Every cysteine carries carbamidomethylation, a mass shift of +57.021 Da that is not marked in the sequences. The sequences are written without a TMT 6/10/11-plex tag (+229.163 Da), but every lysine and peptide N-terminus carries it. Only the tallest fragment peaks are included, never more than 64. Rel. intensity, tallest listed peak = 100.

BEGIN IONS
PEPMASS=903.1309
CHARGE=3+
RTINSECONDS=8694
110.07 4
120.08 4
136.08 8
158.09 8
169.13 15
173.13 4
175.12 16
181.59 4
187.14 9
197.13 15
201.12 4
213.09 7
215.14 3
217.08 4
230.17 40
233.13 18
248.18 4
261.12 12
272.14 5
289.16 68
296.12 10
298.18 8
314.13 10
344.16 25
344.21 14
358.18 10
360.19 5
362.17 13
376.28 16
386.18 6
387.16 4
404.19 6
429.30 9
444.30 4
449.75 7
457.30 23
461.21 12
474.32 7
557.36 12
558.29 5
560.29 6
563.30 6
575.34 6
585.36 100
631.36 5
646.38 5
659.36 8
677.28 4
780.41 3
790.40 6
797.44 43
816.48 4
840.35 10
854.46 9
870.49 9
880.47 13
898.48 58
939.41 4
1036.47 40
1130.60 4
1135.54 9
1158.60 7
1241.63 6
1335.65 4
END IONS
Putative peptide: NLQPDTPYTITVVPVYSEGDGGR (prob. 0.99)
Mods: only the fixed ones
Mass error: +0.2 ppm
Fragment annotation: 175.12 [y1], 289.16 [y3], 404.19 [y4], 461.21 [y5], 677.28 [y7], 840.35 [y8], 939.41 [y9], 1036.47 [y10], 1135.54 [y11], 1335.65 [y13], 344.21 [b1], 457.30 [b2], 585.36 [b3], 797.44 [b5], 898.48 [b6], 1158.60 [b8], 158.09 [y1-NH3], 272.14 [y3-NH3], 386.18 [y4-H2O], 387.16 [y4-NH3], 780.41 [b5-NH3], 880.47 [b6-H2O], 1241.63 [b9-H2O], 429.30 [a2], 557.36 [a3], 870.49 [a6], 1130.60 [a8], 169.13 [int. VP-CO], 173.13 [int. TV-CO], 187.14 [int. TI-CO], 197.13 [int. VP], 201.12 [int. TV], 213.09 [int. PD], 215.14 [int. TI], 217.08 [int. DT], 233.13 [int. PY-CO], 261.12 [int. PY], 296.12 [int. PDT-H2O], 314.13 [int. PDT], 344.16 [int. TPY-H2O], 360.19 [int. PVY], 362.17 [int. TPY], 136.08 [imm Y], 230.17 [whole tag]

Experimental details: The sample is from Sus scrofa domesticus. Recorded for this sample: material: lung tissue; tmt mix: control and hydrogen sulfide inhalation lung samples; fraction: fraction 4. The peptides come from proteins digested with trypsin. The instrument was Orbitrap Fusion Lumos, and the fragmentation method was HCD.